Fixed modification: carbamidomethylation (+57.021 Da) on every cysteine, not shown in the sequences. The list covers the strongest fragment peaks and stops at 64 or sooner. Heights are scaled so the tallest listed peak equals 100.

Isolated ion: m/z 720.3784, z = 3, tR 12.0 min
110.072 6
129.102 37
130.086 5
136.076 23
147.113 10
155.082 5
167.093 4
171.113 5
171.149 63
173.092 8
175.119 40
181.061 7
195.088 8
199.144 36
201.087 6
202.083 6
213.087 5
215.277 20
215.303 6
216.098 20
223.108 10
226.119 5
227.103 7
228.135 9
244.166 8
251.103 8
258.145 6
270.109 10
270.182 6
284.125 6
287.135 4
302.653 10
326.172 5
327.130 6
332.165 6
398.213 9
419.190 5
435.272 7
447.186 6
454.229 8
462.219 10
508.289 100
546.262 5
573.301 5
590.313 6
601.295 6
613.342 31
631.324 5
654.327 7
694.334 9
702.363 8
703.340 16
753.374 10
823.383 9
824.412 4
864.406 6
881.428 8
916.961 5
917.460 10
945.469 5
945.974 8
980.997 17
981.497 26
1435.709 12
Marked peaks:
  147.113 y1
  462.219 y4
  590.313 y5
  753.374 y6
  881.428 y7
  1435.709 y12
  916.961 y16²⁺
  945.469 y17²⁺
  980.997 y18²⁺
  654.327 y18³⁺
  199.144 b2
  270.182 b3
  129.102 y1-H2O
  130.086 y1-NH3
  258.145 y2-H2O
  864.406 y7-NH3
  631.324 b13-NH3²⁺
  171.149 a2
  226.119 AGP internal
  228.135 VAG internal
  270.109 PGD internal
  327.130 GPGD internal
  136.076 immonium Y
  917.460 y16²⁺+i
  945.974 y17²⁺+i
  981.497 y18²⁺+i
Peptide candidates:
* VVAGPGDKPMINVQYKGEEK - 0.90
Monoisotopic mass: 2158.1092 Da | Error: +1.9 ppm | Protein: Uncharacterized protein (LOC100843308, I1IHD0) | Observed mass: 2158.113 Da | Residues the ladder does not order: P5-K8, P9-V13, G17-E19

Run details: In terms of species, the sample is from Brachypodium distachyon. Co-IP eluates run briefly on 12.5% SDS-PAGE, excised as single band, reduced, alkylated, in-gel trypsin digested; nanoLC on C18 PepMap 25 cm, 30 min gradient; Q Exactive HF-X top-15 DDA with HCD. Recorded for this sample: material: leaf; health: healthy; extract: co-immunoprecipitation eluate, in-gel trypsin digest. Digestion was done with trypsin. The fragmentation method was HCD.